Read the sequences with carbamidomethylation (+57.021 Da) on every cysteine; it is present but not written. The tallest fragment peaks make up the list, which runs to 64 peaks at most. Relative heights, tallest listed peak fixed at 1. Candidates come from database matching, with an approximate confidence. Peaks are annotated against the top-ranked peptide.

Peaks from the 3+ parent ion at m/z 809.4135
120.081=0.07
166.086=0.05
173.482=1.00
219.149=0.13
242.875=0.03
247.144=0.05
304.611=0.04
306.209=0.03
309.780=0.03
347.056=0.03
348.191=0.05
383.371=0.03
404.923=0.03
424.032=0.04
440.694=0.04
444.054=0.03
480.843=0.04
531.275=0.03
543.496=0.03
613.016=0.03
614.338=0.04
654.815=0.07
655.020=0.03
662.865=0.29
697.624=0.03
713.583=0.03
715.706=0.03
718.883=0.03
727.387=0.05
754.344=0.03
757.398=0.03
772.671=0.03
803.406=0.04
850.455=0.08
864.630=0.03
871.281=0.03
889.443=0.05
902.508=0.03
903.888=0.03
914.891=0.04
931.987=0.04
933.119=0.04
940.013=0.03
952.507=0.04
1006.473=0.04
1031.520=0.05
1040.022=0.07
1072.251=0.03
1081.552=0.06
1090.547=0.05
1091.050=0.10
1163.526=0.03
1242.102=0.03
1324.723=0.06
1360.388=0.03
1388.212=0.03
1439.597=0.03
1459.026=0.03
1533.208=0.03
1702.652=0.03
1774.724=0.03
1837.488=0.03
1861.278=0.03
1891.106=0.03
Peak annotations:
902.508 y8
614.338 y11++
1324.723 y12
662.865 y12++
727.387 y13++
850.455 y15++
931.987 y16++
1040.022 y18++
1090.547 y19++
247.144 b2
348.191 b3
1091.050 b19++
1031.520 y18-NH3++
1081.552 y19-H2O++
219.149 a2
803.406 prec-H2O+++
120.081 F immonium
Matches:
- VFTDTYFVEPPLDKDTAQLAR, probability 90%
Formula: C111H168N26O35
Calculated mass: 2425.2165 Da
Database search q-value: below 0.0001
Protein: Putative D-lactate dehydrogenase (CHLRE_07g324550v5, B0LUZ5)
Organism: Chlamydomonas reinhardtii
Measured neutral mass: 2425.219 Da
Order not fixed by the main ion series: V1-F2, D4-T5, F7-V8, P11-D13, K14-L19, A20-R21

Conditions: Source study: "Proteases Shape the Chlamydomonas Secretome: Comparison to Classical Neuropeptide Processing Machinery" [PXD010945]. The sample under study is from Chlamydomonas reinhardtii. Experimental condition: material: soluble secretome of mating gametes; extract: SDS-PAGE gel slice, tryptic digest. Digestion: trypsin. MS instrument: Orbitrap Fusion | fragmentation: HCD.